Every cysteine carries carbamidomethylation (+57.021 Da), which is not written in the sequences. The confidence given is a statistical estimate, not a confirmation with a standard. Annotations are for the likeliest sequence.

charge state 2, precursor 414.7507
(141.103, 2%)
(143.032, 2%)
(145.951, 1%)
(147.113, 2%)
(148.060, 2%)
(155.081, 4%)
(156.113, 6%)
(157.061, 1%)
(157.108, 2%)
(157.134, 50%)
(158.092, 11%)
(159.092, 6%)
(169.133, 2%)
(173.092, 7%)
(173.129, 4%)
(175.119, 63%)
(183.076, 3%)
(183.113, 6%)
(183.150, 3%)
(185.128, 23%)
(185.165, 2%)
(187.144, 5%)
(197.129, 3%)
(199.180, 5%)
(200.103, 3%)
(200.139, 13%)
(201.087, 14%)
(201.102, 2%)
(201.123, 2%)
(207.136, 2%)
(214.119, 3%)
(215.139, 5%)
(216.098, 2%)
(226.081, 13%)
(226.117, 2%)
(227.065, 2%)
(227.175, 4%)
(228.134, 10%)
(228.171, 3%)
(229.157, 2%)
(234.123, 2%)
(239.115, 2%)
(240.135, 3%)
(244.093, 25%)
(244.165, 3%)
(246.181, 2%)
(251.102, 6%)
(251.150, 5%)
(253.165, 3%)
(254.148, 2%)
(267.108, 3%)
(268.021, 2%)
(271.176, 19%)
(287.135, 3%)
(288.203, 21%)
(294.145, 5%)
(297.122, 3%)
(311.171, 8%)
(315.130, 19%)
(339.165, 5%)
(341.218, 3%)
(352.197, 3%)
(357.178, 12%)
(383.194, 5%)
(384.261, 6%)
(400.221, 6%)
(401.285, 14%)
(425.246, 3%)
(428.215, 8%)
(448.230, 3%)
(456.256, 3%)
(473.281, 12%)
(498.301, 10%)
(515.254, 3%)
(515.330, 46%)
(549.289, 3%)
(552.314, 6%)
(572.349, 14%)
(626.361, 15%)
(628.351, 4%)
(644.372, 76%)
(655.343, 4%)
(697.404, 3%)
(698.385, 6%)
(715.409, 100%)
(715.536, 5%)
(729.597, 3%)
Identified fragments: 157.11 y1-H2O; 157.13 a2; 158.09 y1-NH3; 173.09 AE-CO internal; 175.12 y1; 183.08 AE-H2O internal; 185.13 b2; 199.18 IL-CO internal; 200.14 NI-CO internal; 201.09 AE internal; 216.10 EN-CO internal; 226.08 EN-H2O internal; 227.18 IL internal; 228.13 NI internal; 244.09 EN internal; 271.18 y2-NH3; 288.20 y2; 297.12 AEN-H2O internal; 315.13 AEN internal; 339.17 ENI-H2O internal; 341.22 NIL internal; 357.18 ENI internal; 384.26 y3-NH3; 400.22 a4; 401.29 y3; 428.22 b4; 498.30 y4-NH3; 515.33 y4; 626.36 y5-H2O; 644.37 y5; 697.40 y6-H2O; 698.39 y6-NH3; 715.41 y6
Suggested sequence: LAENILR - firm
Formula: C36H65N11O11
Calculated monoisotopic mass: 827.4865 Da
Precursor error: +0.4 ppm
Share of listed intensity explained: 76%
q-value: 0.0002
Protein: Mannose-1-phosphate guanyltransferase (MMYC01_202728, A0A175WDH5)
Protein positions: 92-98
Precursor neutral mass: 827.487 Da

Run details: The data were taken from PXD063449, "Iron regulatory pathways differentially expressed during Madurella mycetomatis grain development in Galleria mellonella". Sample organism: Madurella mycetomatis. Madurella mycetomatis grain formation was studied in a Galleria mellonella larval infection model by transcriptomics. Sample conditions: strain: MM55; material: mycelia; treatment: iron limitation; time: 7 days; medium: iron-deplete yeast nitrogen base with glucose and glutamine, pH 6.5; extract: SDS lysate, FASP tryptic digest. Protease: trypsin. Run on Q Exactive, fragmented with HCD.